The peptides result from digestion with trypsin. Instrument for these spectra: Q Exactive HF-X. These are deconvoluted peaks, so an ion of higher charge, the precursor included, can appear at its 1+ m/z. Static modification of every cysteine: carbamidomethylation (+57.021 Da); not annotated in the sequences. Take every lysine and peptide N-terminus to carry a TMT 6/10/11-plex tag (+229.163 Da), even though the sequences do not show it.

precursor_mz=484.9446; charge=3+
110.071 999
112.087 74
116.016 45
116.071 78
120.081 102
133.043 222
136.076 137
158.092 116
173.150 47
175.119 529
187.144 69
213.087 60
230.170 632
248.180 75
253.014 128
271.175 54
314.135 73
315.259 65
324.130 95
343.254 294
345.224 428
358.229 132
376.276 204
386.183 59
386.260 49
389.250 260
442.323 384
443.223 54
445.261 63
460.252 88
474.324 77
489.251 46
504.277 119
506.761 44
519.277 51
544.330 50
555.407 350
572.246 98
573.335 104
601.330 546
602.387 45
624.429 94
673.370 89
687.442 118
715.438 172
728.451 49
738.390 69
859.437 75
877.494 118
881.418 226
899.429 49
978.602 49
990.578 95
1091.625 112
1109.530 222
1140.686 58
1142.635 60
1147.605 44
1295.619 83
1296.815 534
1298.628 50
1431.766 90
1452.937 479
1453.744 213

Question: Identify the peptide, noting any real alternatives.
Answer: IVLCHPDTIR (prob. 99%)

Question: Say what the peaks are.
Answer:
* 110.071 = immonium H
* 112.087 = immonium R-NH3
* 133.043 = immonium C(cam)
* 158.092 = y1-NH3
* 175.119 = y1
* 230.170 = whole tag
* 271.175 = y2-NH3
* 314.135 = int PDT
* 315.259 = a1
* 343.254 = b1
* 389.250 = y3
* 442.323 = b2
* 504.277 = y4
* 555.407 = b3
* 601.330 = y5
* 687.442 = a4
* 715.438 = b4
* 738.390 = y6
* 1147.605 = b8-H2O

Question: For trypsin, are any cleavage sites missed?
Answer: No missed cleavages.

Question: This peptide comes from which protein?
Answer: Cytochrome P450 4F12 (CYP4F12, Q9HCS2), residues 99 to 108.

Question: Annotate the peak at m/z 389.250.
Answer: m/z 389.250 is identified as y3, representing the last 3 residues (TIR), charge 1+.